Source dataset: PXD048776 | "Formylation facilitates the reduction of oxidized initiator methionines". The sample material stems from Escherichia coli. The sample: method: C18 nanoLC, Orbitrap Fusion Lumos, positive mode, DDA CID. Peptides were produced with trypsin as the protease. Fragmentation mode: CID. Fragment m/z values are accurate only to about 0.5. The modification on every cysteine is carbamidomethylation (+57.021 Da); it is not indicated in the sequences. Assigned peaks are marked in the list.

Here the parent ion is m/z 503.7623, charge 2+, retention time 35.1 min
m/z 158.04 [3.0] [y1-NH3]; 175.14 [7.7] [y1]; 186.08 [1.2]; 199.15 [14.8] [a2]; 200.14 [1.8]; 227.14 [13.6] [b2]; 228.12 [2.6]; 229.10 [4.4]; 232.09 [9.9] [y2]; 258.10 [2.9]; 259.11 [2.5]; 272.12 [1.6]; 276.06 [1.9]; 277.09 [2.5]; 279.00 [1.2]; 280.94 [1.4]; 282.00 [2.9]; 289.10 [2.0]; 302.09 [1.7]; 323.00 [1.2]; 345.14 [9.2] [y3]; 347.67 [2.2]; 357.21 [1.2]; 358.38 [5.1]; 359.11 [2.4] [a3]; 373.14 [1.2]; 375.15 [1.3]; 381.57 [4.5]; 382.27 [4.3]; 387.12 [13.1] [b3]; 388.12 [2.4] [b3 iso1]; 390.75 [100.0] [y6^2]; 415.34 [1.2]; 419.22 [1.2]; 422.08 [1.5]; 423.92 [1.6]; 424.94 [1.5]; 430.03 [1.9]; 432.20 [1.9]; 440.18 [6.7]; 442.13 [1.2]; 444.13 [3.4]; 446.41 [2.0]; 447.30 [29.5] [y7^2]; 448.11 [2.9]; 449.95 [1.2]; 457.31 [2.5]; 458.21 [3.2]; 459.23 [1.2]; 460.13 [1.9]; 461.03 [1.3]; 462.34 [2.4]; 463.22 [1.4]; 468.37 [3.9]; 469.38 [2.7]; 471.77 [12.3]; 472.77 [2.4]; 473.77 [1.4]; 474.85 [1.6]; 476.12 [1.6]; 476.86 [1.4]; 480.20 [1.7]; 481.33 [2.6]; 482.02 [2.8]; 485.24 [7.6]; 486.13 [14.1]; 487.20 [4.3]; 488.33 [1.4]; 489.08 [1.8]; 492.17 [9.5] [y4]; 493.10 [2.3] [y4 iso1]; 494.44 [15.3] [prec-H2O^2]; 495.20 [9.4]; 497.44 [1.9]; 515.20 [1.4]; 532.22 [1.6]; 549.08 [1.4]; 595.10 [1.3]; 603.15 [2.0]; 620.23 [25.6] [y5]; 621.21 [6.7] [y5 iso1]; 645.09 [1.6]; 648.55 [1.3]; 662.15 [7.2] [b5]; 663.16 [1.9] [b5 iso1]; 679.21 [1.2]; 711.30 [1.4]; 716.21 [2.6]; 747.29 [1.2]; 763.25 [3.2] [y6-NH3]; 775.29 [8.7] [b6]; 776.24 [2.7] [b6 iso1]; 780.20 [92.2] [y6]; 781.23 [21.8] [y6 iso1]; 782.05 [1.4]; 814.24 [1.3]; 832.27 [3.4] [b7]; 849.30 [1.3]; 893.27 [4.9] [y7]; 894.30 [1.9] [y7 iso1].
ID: ILCQM[Oxidation]IGR [99%]
Modified residues: oxidation on M5; Formula: C41H75N13O12S2; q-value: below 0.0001; Taxon: Escherichia coli; Order not fixed by the main ion series: none